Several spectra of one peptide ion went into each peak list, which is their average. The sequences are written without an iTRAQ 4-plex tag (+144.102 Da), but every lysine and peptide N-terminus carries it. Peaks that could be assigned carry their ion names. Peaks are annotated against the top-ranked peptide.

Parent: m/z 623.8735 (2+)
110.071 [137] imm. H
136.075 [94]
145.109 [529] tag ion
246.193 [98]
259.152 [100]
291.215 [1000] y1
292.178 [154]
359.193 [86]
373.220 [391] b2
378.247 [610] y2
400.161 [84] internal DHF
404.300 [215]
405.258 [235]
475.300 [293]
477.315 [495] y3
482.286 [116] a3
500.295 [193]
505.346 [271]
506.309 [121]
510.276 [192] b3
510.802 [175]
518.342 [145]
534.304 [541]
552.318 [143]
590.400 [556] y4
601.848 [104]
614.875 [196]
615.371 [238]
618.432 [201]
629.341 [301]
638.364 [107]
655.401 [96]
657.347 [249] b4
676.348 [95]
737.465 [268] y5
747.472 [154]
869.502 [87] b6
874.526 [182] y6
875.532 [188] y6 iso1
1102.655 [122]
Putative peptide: IDHFIVSK
Match confidence: firm
Modified residues: only the fixed ones
Formula: C53[13C]6H95N13[15N]2O14
From protein: DNA-(apurinic or apyrimidinic site) endonuclease (APE1, O97240)
Protein's organism: Plasmodium falciparum
Order taken from the database: I1-D2

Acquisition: This one is from Plasmodium falciparum. The method of fragmentation was HCD.